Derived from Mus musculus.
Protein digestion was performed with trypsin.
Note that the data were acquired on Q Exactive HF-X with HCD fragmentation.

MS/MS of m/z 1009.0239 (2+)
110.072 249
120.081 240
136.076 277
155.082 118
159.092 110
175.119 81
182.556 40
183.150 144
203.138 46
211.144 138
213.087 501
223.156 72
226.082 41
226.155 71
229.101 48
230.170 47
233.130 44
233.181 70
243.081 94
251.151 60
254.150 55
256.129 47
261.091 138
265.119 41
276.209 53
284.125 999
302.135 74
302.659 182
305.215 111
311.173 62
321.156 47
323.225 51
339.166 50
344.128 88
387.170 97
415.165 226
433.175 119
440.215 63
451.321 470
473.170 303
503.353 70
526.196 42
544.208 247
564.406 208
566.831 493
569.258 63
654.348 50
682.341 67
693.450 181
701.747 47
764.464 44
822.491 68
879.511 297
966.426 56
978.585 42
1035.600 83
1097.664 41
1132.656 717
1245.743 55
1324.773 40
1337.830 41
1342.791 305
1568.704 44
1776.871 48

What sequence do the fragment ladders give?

The precursor has m/z 1009.0239 and charge 2+, which gives a neutral mass of 2016.033 Da.

Reading from the C-terminal end, the y series starts at water plus a proton (19.018):
y1 451.321: +432.303 = K(+304.21)
y2 564.406: +113.085 = L/I
y3 693.450: +129.044 = E
y4 822.491: +129.041 = E
y5 879.511: +57.020 = G
y6 978.585: +99.074 = V
y7 1035.600: +57.015 = G
y8 1132.656: +97.056 = P
y9 1245.743: +113.087 = L/I
y10 1342.791: +97.048 = P
Intact peptide (MH+) less the final y ion: 674.25 = a gap that this step does not resolve

Start at 1.007 (a proton) and follow the b series from the N-terminus:
b2 261.091: +260.084 = perhaps E + M (order unknown)
b4 473.170: +212.079 = perhaps D + P (order unknown)
b5 544.208: +71.038 = A

Across the two ladders, b 544.208 to the complement of y 1342.791: 131.05 = M

Putting the steps together: [260.084 Da][212.079 Da]AMPLPGVGEELK(tmtpro). This is not a full sequence. L stands for leucine or isoleucine, which have the same mass.

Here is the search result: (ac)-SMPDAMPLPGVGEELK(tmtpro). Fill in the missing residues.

260.084 Da is (ac)-SM, whose residues add up to 260.083.
212.079 Da is PD, whose residues add up to 212.080.
Its calculated mass is 2016.023 Da, and the precursor gives 2016.033.

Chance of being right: 99%
Peak assignments:
155.082	internal PG
183.150	internal PL-CO
211.144	internal PL
213.087	internal PD
229.101	internal MP
243.081	b_2-H2O
254.150	internal PGV
261.091	b_2
284.125	internal PDA
305.215	whole tag
311.173	internal PGVG
344.128	internal MPD
415.165	internal MPDA
440.215	internal PGVGE
451.321	y_1
473.170	b_4
526.196	b_5-H2O
544.208	b_5
564.406	y_2
566.831	y_8++
569.258	internal PGVGEE
693.450	y_3
822.491	y_4
879.511	y_5
978.585	y_6
1035.600	y_7
1132.656	y_8
1245.743	y_9
1324.773	y_10-H2O
1342.791	y_10